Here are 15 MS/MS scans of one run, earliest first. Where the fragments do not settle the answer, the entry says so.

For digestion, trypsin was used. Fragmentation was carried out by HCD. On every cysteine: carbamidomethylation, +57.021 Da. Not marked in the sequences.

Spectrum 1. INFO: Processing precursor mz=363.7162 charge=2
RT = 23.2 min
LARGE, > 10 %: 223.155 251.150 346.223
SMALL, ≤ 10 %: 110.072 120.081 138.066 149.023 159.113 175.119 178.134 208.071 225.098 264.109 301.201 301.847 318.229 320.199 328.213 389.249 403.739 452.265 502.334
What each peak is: nothing assigned
Sequences that fit: no confident match

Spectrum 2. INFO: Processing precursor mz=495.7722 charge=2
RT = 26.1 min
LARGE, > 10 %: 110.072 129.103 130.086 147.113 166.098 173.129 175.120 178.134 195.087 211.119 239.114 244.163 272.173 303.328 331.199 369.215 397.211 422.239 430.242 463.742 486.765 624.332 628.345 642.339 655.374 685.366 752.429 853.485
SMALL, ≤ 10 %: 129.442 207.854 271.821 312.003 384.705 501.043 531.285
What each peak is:
147.113	y1 +K
331.199	y3 +PS
655.374	y6 +PLN
752.429	y7 +P
853.485	y8 +T
239.114	b2 +HT
129.103	y1-H2O
130.086	y1-NH3
642.339	b6-H2O
211.119	a2
486.765	parent-H2O^2
422.239	internal PPLN
110.072	immonium H
Sequences that fit:
  HTPPLNPSK, probability 90%
Precursor mass error: +0.4 ppm
Share of listed intensity explained: 52%

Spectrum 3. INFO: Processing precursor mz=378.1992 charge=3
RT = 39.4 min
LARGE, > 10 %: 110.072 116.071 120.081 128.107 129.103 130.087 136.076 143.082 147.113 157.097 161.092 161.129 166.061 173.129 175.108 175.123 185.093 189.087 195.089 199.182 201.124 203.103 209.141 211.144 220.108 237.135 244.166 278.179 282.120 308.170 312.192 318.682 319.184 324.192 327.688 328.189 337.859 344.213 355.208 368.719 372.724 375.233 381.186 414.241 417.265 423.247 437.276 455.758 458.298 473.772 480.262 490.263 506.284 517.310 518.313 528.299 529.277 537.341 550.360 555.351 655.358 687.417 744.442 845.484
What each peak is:
147.113	y1 +K
417.265	y4 +GRG
518.313	y5 +T
655.358	y6 +H
328.189	y6^2
129.103	y1-H2O
130.087	y1-NH3
319.184	y6-H2O^2
110.072	immonium H
120.081	immonium F
Sequences that fit:
  KDFSHTGRGK, probability 30%
  something else, probability 70%

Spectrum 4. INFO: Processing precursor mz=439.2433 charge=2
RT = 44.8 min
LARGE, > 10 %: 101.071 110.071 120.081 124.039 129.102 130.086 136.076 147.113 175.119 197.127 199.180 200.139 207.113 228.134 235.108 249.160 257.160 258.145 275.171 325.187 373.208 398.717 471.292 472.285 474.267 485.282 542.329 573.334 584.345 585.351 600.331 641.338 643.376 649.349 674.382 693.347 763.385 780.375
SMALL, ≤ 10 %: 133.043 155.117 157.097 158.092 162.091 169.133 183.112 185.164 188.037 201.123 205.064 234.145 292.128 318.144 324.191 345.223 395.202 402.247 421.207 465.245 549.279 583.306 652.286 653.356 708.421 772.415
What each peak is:
147.113	y1 +K
275.171	y2 +Q
471.292	y4 +PV
542.329	y5 +A
643.376	y6 +T
235.108	b2 +SF
129.102	y1-H2O
130.086	y1-NH3
257.160	y2-H2O
258.145	y2-NH3
318.144	b3-H2O
207.113	a2
325.187	internal PVQ
101.071	immonium Q
120.081	immonium F
Sequences that fit:
  SFTAPVQK, probability 90%
Precursor mass error: +1.7 ppm
Share of listed intensity explained: 38%

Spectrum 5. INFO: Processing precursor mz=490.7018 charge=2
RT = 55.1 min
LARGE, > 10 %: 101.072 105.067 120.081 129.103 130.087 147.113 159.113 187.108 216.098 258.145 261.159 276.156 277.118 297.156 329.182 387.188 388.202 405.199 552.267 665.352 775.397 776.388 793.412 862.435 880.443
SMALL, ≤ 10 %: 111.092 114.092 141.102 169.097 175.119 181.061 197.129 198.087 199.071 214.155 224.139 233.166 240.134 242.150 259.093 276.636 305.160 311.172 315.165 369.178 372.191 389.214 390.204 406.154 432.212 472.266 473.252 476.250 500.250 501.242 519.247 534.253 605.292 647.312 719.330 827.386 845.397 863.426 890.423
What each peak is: nothing assigned
Sequences that fit: none found

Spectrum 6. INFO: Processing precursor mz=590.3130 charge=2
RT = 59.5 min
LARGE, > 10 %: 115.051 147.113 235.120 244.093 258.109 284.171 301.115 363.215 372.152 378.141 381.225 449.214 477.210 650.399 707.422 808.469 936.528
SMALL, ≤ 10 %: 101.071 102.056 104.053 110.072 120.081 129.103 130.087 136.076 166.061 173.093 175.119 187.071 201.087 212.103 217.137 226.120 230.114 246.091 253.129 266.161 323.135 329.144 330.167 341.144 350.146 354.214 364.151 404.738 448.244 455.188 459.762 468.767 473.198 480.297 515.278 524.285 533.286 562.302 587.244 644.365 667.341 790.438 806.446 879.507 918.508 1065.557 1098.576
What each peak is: nothing assigned
Sequences that fit: none found

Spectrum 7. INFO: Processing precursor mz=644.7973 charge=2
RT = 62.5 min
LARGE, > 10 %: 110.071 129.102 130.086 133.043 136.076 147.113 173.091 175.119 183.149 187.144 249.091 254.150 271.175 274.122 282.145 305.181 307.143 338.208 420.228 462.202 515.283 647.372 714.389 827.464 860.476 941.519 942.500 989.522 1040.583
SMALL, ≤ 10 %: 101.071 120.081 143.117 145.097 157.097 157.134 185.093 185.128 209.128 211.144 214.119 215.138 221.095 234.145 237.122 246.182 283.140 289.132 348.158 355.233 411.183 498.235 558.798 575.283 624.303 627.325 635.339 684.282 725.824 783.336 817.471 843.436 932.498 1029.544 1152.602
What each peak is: nothing assigned
Sequences that fit: unassigned

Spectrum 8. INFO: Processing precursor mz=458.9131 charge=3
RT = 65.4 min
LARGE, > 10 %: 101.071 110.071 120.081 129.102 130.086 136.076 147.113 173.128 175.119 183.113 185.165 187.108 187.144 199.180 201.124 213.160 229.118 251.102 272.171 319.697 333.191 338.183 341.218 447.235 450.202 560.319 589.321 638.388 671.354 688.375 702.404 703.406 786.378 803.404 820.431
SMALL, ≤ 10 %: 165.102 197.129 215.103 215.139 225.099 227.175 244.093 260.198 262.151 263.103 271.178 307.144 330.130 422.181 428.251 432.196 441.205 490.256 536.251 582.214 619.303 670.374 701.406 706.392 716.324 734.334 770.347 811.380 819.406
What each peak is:
147.113	y1 +K
307.144	y2 +C
536.251	y5 +SAA
811.380	y7 +FQ
227.175	b2 +IL
129.102	y1-H2O
130.086	y1-NH3
432.196	y4-NH3
199.180	a2
101.071	immonium Q
110.071	immonium H
120.081	immonium F
Sequences that fit:
  ILSHLFQSAACK, probability 75%
  something else, probability 25%

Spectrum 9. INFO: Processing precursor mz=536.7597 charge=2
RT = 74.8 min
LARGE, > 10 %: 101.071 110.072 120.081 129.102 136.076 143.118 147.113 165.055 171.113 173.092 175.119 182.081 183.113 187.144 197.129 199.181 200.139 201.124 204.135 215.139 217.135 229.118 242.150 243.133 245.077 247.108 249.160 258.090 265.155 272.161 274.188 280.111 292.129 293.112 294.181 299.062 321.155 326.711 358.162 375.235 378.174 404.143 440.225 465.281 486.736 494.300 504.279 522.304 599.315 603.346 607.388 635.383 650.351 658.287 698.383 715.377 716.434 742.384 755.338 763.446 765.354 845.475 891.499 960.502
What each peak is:
147.113	y1 +K
658.287	y5
755.338	y6 +P
378.174	y6^2
171.113	b2 +GL
129.102	y1-H2O
143.118	a2
120.081	immonium F
136.076	immonium Y
Sequences that fit:
  GLFPTSYCK, probability 65%
  something else, probability 35%
Probably mixed in: IDEIVEISR [z=2] - y1 175.119, b2 229.118, b3 358.162, y3 375.235, y4 504.279, y5 603.346, y6 716.434, y7 845.475, y8 960.502

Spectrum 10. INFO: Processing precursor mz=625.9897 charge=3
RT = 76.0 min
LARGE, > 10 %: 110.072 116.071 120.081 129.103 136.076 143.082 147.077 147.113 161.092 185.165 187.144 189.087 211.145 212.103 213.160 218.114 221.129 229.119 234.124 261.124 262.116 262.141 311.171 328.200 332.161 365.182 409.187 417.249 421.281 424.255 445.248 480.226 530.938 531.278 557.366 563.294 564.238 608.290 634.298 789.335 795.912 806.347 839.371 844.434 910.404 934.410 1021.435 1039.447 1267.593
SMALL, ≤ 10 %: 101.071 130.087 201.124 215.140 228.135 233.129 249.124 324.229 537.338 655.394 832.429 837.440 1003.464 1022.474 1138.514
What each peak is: nothing assigned
Sequences that fit: unassigned

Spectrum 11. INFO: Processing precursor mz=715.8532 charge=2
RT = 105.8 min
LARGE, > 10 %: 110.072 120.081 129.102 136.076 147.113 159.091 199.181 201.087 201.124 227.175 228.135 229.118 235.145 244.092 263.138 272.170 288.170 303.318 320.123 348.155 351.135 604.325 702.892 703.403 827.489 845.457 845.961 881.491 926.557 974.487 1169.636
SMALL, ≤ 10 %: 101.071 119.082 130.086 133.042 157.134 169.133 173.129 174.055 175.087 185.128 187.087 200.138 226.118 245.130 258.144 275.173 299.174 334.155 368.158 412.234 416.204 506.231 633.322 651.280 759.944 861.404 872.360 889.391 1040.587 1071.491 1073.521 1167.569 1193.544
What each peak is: nothing assigned
Sequences that fit: unidentified

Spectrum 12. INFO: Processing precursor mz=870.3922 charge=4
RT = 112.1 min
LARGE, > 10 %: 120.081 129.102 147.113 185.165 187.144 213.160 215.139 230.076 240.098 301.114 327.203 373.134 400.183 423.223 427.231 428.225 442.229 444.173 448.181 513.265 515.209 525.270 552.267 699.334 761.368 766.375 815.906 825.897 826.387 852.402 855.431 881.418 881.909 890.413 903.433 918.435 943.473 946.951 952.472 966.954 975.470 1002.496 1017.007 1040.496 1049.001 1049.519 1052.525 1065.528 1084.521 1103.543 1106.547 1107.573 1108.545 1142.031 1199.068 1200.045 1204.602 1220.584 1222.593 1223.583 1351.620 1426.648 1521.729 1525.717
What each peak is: nothing assigned
Sequences that fit: no reliable match

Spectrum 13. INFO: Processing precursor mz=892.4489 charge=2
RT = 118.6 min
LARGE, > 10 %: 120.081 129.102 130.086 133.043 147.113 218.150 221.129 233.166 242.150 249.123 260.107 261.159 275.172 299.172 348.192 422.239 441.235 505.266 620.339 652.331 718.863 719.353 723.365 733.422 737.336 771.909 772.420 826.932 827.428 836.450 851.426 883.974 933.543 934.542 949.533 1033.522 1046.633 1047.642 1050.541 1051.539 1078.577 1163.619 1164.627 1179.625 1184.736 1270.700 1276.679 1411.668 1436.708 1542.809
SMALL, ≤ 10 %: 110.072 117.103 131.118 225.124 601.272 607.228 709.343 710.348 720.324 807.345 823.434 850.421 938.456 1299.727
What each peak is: nothing assigned
Sequences that fit: no reliable match

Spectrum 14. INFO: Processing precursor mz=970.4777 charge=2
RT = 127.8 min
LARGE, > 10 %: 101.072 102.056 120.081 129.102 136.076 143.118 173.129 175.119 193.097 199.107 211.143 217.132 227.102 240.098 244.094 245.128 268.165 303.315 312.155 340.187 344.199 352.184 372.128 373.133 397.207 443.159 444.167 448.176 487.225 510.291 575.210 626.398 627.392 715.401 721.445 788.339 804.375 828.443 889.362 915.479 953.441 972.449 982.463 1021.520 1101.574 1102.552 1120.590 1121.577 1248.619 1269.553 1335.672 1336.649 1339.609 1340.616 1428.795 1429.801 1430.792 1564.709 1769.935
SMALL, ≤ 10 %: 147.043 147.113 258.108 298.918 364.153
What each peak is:
175.119	y1 +R
626.398	y5
828.443	y7 +SD
915.479	y8 +S
1101.574	y9 +W
1248.619	y10 +F
1335.672	y11 +S
312.155	b3-H2O
173.129	a2
101.072	immonium Q
102.056	immonium E
120.081	immonium F
Sequences that fit:
  LSEFQSFWSSDPLQIR, probability 90%
Precursor mass error: -3.5 ppm
Share of listed intensity explained: 21%

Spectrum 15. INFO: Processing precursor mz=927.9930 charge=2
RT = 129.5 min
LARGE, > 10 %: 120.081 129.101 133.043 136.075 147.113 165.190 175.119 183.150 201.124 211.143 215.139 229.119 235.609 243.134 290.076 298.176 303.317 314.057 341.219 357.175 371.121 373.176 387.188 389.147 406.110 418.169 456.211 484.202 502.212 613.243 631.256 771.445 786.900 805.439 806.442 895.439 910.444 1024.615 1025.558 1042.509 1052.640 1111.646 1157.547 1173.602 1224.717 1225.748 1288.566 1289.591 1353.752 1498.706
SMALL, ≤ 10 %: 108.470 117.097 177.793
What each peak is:
147.113	y1 +K
341.219	y3 +PP
1024.615	y9
1111.646	y10 +S
1224.717	y11 +I
1353.752	y12 +E
502.212	b5
631.256	b6 +E
129.101	y1-H2O
371.121	b4-H2O
484.202	b5-H2O
613.243	b6-H2O
298.176	internal ISP
387.188	internal SGLE
120.081	immonium F
Sequences that fit:
  EDSGLEISPIFNVLPPK, probability 90%
Precursor mass error: -3.3 ppm
Share of listed intensity explained: 36%